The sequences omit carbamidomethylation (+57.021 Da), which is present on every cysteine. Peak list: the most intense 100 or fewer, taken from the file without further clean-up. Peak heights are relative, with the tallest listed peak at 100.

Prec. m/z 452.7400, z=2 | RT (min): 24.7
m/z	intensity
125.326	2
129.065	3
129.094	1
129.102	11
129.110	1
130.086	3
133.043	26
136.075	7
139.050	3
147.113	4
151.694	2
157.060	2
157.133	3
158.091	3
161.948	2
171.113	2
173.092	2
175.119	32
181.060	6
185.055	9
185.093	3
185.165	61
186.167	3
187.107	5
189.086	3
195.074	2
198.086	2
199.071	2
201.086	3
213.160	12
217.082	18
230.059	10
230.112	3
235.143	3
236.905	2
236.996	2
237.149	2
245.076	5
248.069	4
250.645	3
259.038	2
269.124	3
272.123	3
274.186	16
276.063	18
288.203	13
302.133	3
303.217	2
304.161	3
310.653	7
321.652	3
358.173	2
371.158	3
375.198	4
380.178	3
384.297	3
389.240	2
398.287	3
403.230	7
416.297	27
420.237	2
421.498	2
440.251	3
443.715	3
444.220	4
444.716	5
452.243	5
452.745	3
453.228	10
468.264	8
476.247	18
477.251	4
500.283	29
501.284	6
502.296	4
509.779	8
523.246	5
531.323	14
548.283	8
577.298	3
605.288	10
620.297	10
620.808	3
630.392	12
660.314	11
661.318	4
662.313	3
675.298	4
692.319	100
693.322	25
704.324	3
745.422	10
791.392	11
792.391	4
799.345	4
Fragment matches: y1-NH3 158.091 | y1 175.119 | a2 185.165 | a2 iso1 186.167 | b2 213.160 | y4-NH3++ 230.112 | internal ETA 302.133 | y2 304.161 | y3-NH3 358.173 | y3 375.198 | y4 476.247 | y4 iso1 477.251 | y5 605.288 | y6-NH3 675.298 | y6 692.319 | y6 iso1 693.322 | y7 791.392 | y7 iso1 792.391
Interpretation: LVSETAER (near certain)
Calculated monoisotopic mass: 903.4662 Da
Error: -0.8 ppm
Matched intensity: 40%
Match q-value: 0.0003
Source protein: Major facilitator superfamily domain-containing protein 9 (MFSD9, Q8NBP5)
Residues: 15-22
Species: Homo sapiens
Neutral mass: 903.465 Da
Residues whose order the peaks leave open: none

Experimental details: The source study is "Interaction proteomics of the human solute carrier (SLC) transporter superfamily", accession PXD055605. The sample analysed here came from Homo sapiens. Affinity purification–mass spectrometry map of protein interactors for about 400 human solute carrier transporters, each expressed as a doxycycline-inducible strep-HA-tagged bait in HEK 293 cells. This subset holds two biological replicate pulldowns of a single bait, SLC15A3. The sample: strain: HEK 293 Jump In T-REx; material: cells; genotype: overexpression of strep-HA-tagged SLC15A3; treatment: doxycycline induction; dose: 1 µg/mL doxycycline; time: 24 h induction; medium: high-glucose DMEM with 10% FBS; extract: StrepTactin affinity purification. For digestion, trypsin was used. Fragmentation was carried out by HCD, with Q Exactive as the instrument.